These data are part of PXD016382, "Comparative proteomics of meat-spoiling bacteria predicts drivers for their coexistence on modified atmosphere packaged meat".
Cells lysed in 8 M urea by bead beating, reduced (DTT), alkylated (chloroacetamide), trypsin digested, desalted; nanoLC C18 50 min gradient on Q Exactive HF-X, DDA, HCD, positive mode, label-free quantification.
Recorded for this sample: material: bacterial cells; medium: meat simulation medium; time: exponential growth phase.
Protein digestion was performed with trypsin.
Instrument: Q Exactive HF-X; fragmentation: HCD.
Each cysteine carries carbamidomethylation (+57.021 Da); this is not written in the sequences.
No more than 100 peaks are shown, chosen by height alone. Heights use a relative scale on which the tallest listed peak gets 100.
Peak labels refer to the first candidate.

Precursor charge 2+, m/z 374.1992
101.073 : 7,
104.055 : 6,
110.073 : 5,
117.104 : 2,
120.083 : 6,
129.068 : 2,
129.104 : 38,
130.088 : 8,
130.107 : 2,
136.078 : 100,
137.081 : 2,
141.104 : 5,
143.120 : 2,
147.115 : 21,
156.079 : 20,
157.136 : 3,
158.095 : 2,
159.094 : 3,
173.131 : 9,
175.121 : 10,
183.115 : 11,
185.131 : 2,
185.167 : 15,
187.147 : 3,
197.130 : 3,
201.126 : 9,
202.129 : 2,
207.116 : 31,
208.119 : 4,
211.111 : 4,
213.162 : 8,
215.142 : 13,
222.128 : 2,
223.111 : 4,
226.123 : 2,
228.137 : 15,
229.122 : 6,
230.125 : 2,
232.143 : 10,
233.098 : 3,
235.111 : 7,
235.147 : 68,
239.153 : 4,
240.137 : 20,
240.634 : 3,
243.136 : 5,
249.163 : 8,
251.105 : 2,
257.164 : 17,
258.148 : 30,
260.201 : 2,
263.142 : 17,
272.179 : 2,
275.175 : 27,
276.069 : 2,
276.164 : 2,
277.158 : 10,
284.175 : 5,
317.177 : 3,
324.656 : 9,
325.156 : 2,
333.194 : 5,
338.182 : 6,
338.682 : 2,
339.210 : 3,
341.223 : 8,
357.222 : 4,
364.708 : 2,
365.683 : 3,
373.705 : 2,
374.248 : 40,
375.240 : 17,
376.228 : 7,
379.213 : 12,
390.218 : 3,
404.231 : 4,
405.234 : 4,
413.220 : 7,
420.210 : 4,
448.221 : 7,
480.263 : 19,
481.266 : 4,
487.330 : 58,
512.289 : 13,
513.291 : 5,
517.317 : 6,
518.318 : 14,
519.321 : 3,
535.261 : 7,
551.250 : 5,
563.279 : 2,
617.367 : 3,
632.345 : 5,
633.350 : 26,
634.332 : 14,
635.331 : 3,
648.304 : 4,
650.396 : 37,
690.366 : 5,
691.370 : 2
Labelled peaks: 175.121 (y1), 232.143 (y2), 379.213 (y3), 480.263 (y4), 240.634 (y4++), 690.366 (y6), 158.095 (y1-NH3), 251.105 (b3-NH3), 240.137 (a3), 365.683 (p-NH3++), 120.083 (immonium F), 481.266 (y4 M+1), 691.370 (y6 M+1)
Best hit: GQ(-nh3)VTFGR - tentative, 40%
Observed mass: 746.384 Da